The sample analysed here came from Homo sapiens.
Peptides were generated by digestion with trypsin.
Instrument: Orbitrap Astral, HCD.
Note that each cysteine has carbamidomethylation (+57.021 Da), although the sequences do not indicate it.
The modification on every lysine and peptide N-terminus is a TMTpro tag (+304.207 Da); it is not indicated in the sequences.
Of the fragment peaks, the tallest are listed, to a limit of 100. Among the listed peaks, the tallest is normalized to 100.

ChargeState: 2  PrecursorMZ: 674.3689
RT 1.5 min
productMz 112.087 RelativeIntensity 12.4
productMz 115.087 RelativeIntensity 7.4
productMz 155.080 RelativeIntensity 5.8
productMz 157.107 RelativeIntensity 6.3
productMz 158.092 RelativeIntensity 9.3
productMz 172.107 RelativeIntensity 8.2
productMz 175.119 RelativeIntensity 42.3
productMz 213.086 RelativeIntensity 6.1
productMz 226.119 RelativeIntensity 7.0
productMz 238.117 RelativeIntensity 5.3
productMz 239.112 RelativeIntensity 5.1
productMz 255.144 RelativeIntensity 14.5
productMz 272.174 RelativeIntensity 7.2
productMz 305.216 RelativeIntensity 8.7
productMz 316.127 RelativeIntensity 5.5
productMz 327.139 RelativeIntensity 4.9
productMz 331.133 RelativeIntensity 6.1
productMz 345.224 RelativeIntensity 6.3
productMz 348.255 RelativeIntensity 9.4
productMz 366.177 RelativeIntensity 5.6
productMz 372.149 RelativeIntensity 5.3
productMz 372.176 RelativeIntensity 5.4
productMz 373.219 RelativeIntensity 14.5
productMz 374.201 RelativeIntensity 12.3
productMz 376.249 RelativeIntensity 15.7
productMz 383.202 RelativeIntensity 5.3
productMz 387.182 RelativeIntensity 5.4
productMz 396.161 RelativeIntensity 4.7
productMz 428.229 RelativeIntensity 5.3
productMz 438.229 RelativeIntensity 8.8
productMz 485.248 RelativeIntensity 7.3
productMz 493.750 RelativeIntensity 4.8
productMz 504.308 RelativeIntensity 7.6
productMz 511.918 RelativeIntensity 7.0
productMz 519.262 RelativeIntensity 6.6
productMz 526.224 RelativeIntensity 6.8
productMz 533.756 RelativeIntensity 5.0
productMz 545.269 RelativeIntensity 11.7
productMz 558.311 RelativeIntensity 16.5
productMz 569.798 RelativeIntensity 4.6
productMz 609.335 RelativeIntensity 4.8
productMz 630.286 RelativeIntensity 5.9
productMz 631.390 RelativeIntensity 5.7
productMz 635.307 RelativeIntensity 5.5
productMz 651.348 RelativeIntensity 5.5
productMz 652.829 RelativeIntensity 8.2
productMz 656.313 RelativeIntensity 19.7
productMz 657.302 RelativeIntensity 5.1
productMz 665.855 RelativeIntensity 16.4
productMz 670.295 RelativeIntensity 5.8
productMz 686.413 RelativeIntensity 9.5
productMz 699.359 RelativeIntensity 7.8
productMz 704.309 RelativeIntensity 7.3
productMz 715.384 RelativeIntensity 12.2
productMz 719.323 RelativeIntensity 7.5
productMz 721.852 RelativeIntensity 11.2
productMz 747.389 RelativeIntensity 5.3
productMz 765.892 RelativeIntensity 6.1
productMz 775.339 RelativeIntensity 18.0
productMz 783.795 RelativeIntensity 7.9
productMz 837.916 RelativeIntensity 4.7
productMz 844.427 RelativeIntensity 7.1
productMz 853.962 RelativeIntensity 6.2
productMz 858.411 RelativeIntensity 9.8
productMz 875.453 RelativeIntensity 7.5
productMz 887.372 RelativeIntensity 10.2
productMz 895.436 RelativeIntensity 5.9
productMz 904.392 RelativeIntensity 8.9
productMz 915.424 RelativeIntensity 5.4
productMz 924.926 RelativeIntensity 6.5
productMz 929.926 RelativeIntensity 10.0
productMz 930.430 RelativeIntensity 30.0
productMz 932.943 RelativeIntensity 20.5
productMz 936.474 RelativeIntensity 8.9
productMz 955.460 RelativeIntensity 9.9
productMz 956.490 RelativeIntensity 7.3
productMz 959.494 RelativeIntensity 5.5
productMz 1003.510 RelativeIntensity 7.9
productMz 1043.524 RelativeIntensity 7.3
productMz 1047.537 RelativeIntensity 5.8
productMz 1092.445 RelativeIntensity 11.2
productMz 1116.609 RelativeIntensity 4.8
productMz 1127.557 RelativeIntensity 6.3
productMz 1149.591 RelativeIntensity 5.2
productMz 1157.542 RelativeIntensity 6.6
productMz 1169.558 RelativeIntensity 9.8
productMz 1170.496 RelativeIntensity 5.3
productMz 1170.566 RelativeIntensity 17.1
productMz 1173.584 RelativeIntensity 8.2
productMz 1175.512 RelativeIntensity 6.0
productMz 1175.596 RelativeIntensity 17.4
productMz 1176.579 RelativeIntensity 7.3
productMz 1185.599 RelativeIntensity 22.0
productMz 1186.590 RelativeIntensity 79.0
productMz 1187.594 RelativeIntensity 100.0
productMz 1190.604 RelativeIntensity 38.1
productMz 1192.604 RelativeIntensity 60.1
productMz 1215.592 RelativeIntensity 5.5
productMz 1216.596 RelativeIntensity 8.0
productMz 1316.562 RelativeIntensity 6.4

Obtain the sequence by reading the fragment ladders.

The precursor ion (m/z 674.3689, charge 2+) has a neutral mass of 1346.723 Da.

The y series goes from the C-terminus, and its starting value is water plus a proton (19.018):
y1 175.119: +156.101 = R
y3 345.224: +170.105 = a gap, perhaps A + V, or G + L/I
y ion 715.384: +370.160 = a gap that this step does not resolve
y ion 844.427: +129.043 = E
Going from the last y ion to the whole peptide (MH+): 503.30 = a gap, perhaps A + Q, after taking off the terminal +304.21

In the b series, reading runs from the N-terminus and begins at a proton (1.007):
b1 376.249: +375.242 = A with the terminal +304.21
b2 504.308: +128.059 = Q
b4 747.389: +243.081 = a gap, perhaps D + Q, or E + N, or G + W
b5 875.453: +128.064 = Q
b6 1003.510: +128.057 = Q
The last b ion falls 326.21 short of MH+ minus water, which corresponds to a gap that this step does not resolve

Across the two ladders, b 747.389 to the complement of y 715.384: 114.04 = N

Together the steps give AQENQQ[170.105 Da]R, with each open stretch written as its mass.

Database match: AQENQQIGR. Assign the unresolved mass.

170.105: IG, 170.106 by calculation
Peptide mass: 1346.723 Da (calculated).

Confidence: 99%
Peak assignments: 112.087 -> imm R-NH3 | 157.107 -> y1-H2O | 158.092 -> y1-NH3 | 175.119 -> y1 | 305.216 -> tag ion | 345.224 -> y3 | 348.255 -> a1 | 376.249 -> b1 | 504.308 -> b2 | 665.855 -> precursor-NH3++ | 715.384 -> y6 | 747.389 -> b4 | 844.427 -> y7 | 875.453 -> b5 | 955.460 -> y8-NH3 | 1003.510 -> b6